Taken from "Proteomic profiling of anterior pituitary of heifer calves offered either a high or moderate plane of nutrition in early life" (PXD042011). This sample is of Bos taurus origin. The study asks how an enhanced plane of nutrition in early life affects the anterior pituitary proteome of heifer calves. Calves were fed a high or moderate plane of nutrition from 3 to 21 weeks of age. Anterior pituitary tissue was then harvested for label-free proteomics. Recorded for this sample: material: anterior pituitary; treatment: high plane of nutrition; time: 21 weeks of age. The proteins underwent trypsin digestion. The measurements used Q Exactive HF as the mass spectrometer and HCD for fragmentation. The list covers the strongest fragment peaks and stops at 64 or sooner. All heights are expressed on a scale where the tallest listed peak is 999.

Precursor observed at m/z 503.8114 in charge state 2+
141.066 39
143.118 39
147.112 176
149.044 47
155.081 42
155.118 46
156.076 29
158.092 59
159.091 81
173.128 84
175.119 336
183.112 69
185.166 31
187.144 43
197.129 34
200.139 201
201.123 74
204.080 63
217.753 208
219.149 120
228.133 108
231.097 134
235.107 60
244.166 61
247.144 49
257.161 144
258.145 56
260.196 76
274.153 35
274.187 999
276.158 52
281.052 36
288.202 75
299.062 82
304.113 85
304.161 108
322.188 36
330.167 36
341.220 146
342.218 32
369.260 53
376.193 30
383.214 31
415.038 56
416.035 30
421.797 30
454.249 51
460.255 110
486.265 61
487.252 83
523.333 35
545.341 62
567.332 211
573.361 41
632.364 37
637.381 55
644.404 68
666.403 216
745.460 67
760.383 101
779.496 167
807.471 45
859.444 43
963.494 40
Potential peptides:
1. NLLVLAAHR (prob. 99%)
Mods: none; Formula: C45H79N15O11; Precursor mass error: -0.1 ppm; Matched intensity: 26%; Observed mass: 1005.608 Da; Residues the ladder does not order: N1-L2, A7-H8
Peak labels:
| m/z | ion |
|---|---|
| 158.092 | y1-17 |
| 175.119 | y1 |
| 200.139 | a2 |
| 228.133 | b2 |
| 341.220 | b3 |
| 383.214 | y3 |
| 454.249 | y4 |
| 567.332 | y5 |
| 666.403 | y6 |
| 779.496 | y7 |